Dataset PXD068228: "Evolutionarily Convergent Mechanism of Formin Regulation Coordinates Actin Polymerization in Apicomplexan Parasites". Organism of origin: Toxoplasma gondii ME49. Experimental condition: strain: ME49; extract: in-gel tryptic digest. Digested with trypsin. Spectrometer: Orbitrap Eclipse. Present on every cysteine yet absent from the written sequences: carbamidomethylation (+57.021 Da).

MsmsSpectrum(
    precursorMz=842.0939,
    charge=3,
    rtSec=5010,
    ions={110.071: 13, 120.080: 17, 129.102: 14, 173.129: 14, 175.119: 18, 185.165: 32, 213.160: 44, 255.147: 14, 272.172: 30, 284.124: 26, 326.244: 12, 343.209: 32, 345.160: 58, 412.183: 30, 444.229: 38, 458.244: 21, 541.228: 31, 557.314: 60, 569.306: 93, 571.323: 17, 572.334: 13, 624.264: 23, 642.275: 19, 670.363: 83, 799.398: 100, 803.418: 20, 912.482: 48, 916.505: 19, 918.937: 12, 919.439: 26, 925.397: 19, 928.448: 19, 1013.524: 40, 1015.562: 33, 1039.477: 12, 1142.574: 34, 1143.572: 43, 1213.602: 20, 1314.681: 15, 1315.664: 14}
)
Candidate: VIICALPGEQETAETLETPEAPR
Conf.: secure
Runners-up: none close
Formula: C108H178N28O39S
Share of listed intensity explained: 76%
Bonds covered: 13 of 22
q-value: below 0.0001
Protein's organism: Toxoplasma gondii
Measured neutral mass: 2523.260 Da
Assignments:
175.119: y1
185.165: a2
213.160: b2
255.147: y2-NH3
272.172: y2
284.124: int(PGE)
326.244: b3
343.209: y3
345.160: int(ICA)
412.183: int(PGEQ)
458.244: int(IICA)
541.228: int(PGEQE)
557.314: b5
569.306: y5
642.275: int(PGEQET)
670.363: y6
799.398: y7
912.482: y8
918.937: y17-H2O++
919.439: y17-NH3++
1013.524: y9
1142.574: y10
1143.572: y10 isotope
1213.602: y11